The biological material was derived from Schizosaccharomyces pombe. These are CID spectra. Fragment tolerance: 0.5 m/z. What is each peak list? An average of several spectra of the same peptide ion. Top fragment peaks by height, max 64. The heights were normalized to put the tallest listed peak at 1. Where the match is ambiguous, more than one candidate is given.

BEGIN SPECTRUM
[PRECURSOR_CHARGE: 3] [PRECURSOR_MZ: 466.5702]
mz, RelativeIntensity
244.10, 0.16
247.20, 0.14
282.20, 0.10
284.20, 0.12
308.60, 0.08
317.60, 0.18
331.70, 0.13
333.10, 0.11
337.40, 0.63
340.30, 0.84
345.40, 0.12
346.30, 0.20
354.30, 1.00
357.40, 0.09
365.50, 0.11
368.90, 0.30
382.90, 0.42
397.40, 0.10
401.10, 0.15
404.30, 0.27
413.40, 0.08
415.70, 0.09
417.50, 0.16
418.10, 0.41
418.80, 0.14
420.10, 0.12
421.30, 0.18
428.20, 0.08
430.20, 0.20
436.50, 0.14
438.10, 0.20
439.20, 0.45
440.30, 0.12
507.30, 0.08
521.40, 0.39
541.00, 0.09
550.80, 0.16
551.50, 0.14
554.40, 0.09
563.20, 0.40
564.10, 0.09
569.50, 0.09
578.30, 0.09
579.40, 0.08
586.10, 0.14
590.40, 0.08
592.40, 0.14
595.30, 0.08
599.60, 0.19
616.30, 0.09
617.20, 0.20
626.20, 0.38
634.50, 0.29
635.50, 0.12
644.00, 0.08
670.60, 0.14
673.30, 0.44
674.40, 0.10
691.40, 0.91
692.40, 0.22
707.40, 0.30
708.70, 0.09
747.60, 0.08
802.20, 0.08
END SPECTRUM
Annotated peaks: [(563.20, "y4"), (634.50, "y5 +A"), (691.40, "y6 +G"), (346.30, "y6²⁺"), (439.20, "y7²⁺ +W"), (521.40, "b6"), (707.40, "b7 +W"), (354.30, "b7²⁺"), (382.90, "b8²⁺ +G"), (418.10, "b9²⁺ +A"), (626.20, "b12²⁺ +TWE"), (564.10, "y4 iso1"), (635.50, "y5 iso1"), (692.40, "y6 iso1")]
Suggested sequence: GHGVIGWGATWEK
Est. probability: 0.99
Close rivals: none found
Modified residues: none | Formula: C65H92N18O17 | Theoretical neutral mass: 1396.6888 Da | Matched intensity: 42% | Cleavages seen: 5 of 12 | Protein: Methylthioribulose-1-phosphate dehydratase-like protein (SPAC9.06c, Q9UT22) | Protein positions: 167-179 | Taxon: Schizosaccharomyces pombe